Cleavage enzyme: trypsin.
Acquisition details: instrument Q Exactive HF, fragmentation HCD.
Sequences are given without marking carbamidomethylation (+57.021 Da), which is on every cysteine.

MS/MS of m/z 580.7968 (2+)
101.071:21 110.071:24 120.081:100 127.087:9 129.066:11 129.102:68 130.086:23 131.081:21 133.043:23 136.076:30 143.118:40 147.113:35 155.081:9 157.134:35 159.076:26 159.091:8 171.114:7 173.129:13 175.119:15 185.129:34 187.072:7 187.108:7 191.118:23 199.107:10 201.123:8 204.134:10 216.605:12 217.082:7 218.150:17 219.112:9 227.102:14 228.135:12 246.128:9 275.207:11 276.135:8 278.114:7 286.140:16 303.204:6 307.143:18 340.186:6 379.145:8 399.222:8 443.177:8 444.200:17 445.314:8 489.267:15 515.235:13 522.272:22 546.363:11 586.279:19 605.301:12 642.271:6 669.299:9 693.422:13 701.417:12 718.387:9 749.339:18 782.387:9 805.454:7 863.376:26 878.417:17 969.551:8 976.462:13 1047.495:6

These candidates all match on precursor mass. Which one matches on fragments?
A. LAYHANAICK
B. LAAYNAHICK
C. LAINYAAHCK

It is C, LAINYAAHCK.

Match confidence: very strong
Identified fragments: {"immonium H": 110.071, "y1-H2O": 129.102, "y1-NH3": 130.086, "immonium C(cam)": 133.043, "immonium Y": 136.076, "y1": 147.113, "a2": 157.134, "b2": 185.129, "y2": 307.143, "y3": 444.200, "y4": 515.235, "y5": 586.279, "y6": 749.339, "y7": 863.376, "y8": 976.462, "y9": 1047.495}